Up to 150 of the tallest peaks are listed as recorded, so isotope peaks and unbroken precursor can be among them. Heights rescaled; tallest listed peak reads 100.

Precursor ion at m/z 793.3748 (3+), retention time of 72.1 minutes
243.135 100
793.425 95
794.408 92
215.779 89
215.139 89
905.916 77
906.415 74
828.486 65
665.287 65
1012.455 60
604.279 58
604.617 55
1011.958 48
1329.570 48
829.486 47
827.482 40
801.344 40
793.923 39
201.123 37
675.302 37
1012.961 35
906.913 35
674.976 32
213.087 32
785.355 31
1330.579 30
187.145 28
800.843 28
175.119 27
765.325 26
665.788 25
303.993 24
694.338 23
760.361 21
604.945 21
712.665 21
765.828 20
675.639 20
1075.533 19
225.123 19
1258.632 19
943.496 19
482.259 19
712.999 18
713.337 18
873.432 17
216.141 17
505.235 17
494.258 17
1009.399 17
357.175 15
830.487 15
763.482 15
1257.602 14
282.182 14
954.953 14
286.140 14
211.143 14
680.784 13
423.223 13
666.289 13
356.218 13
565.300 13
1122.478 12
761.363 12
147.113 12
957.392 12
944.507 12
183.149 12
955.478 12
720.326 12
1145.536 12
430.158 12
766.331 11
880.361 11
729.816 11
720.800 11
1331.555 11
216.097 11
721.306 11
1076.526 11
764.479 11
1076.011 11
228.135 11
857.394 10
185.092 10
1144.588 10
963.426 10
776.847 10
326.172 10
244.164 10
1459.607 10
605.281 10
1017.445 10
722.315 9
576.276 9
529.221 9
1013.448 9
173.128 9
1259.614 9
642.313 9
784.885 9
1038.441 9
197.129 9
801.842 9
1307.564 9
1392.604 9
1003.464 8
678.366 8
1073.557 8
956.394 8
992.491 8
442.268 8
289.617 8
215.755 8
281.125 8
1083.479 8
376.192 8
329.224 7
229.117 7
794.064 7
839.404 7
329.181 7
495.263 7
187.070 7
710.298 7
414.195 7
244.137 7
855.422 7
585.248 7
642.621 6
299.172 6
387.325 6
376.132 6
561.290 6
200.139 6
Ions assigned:
- b2, 243.14
- a2, 215.14
- y18++, 905.92
- y18++ isotope, 906.42
- y13++, 665.29
- y20++ isotope, 1012.46
- y20++, 1011.96
- y13, 1329.57
- y16++ isotope, 801.34
- y20++ 2nd isotope, 1012.96
- y18++ 2nd isotope, 906.91
- y20+++, 674.98
- y13 isotope, 1330.58
- y16++, 800.84
- y1, 175.12
- y15++, 765.33
- y13++ isotope, 665.79
- y21+++, 712.67
- y15++ isotope, 765.83
- b2-H2O, 225.12
- int. PLAAE, 482.26
- y21+++ isotope, 713.00
- y21+++ 2nd isotope, 713.34
- y5, 505.24
- int. PDPLA, 494.26
- y7++, 357.18
- int. PLA, 282.18
- int. LPDP, 423.22
- y13++ 2nd isotope, 666.29
- b3, 356.22
- int. PDPLAA, 565.30
- y15++ 2nd isotope, 766.33
- y14++, 729.82
- y14-H2O++, 720.80
- y4-NH3++, 216.10
- y14-H2O++ isotope, 721.31
- y17++, 857.39
- y19++, 963.43
- int. LPD, 326.17
- y6, 576.28
- y16++ 2nd isotope, 801.84
- int. PDPLA isotope, 495.26
- b2 isotope, 244.14
Putative peptide: ELLPDPLAAEPSESESHAGTGDR
Estimated probability: 0.99
Modified residues: none
Chemical formula: C99H156N28O40
Matched intensity: 42%
Bond coverage: 13 of 22
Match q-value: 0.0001
Protein match: R3H domain and coiled-coil containing 1 (R3HCC1, F1MFT2)
Protein positions: 253-275

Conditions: Taxonomy: Bos taurus. Holstein bull calves were fed a high or moderate plane of nutrition for the first 12 weeks of life. Testes parenchyma proteomes were compared to see how early life nutrition affects testicular development. The sample: material: testes parenchyma. The peptides result from digestion with trypsin. Instrument used: Q Exactive. Fragmentation used: HCD.